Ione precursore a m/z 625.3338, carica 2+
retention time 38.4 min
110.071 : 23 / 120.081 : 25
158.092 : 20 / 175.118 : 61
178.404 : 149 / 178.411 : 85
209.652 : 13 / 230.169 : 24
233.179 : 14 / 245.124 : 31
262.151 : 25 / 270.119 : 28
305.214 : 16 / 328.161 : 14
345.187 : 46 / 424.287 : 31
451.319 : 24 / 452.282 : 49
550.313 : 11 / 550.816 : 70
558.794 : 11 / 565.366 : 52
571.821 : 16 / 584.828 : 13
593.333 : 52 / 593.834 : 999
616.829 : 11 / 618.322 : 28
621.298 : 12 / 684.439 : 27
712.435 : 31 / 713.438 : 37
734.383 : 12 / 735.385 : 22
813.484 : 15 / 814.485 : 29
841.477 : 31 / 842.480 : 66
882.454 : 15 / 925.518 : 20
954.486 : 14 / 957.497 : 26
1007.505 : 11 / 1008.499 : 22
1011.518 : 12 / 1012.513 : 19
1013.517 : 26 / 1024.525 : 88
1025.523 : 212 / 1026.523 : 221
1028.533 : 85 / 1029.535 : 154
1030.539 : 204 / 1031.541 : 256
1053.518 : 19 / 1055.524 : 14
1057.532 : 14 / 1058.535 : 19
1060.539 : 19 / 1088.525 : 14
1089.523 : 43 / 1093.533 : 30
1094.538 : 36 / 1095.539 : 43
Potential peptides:
- (+304.21)-FLFEM(+15.99)SR (very likely, 90%)
Mass error: +2.6 ppm; Cleavages seen: 6 of 6; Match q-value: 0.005; Protein match: Disheveled-associated activator of morphogenesis 1 (DAAM1, Q9Y4D1); Location: 760-766; Species: Homo sapiens; Neutral mass: 1248.653 Da
Peak identities: 175.118 (y1 +R), 262.151 (y2 +S), 452.282 (b1 +(+304.21)-F), 565.366 (b2 +L), 712.435 (b3 +F), 841.477 (b4 +E), 158.092 (y1-NH3), 245.124 (y2-NH3), 345.187 (y3-CH4SO), 621.298 (y5-CH4SO), 734.383 (y6-CH4SO), 1057.532 (b6-H2O), 424.287 (a1), 684.439 (a3), 813.484 (a4), 593.333 (parent-CH4SO²⁺), 120.081 (F immonium), 305.214 (whole tag)

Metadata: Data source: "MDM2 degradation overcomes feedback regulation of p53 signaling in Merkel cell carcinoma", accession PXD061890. The sample originates from Homo sapiens. The proteins had been digested by trypsin. Which instrument and fragmentation? Orbitrap Fusion Lumos and HCD.